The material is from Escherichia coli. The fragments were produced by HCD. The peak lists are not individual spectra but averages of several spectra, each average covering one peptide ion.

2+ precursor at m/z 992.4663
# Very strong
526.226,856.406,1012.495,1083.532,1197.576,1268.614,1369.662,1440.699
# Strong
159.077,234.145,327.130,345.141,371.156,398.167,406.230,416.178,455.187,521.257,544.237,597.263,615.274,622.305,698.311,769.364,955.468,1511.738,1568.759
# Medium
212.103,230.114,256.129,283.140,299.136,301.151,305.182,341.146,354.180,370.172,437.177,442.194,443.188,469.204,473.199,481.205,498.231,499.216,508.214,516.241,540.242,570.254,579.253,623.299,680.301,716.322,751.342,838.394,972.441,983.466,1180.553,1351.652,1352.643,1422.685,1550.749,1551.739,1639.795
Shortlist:
  TGADAGAATANAGVSFTDTASK - near certain
Formula: C81H130N24O34 | Backbone bonds with an ion: 18 of 21 | Residues whose order the peaks leave open: T1-G2, S15-F16, S21-K22
Annotated peaks: y2 = 234.145; y3 = 305.182; y4 = 406.230; y5 = 521.257; y6 = 622.305; y8 = 856.406; y9 = 955.468; y10 = 1012.495; y11 = 1083.532; y12 = 1197.576; y13 = 1268.614; y14 = 1369.662; y15 = 1440.699; y16 = 1511.738; y17 = 1568.759; y18 = 1639.795; b2 = 159.077; b3 = 230.114; b4 = 345.141; b5 = 416.178; b6 = 473.199; b7 = 544.237; b8 = 615.274; b9 = 716.322; b12 = 972.441; y8-H2O = 838.394; y12-NH3 = 1180.553; y14-H2O = 1351.652; y14-NH3 = 1352.643; y15-H2O = 1422.685; y17-H2O = 1550.749; y17-NH3 = 1551.739; b3-H2O = 212.103; b4-H2O = 327.130; b5-H2O = 398.167; b6-H2O = 455.187; b7-H2O = 526.226; b8-H2O = 597.263; b9-H2O = 698.311; a7 = 516.241; precursor-H2O++ = 983.466; int GAAT = 301.151; y6 iso1 = 623.299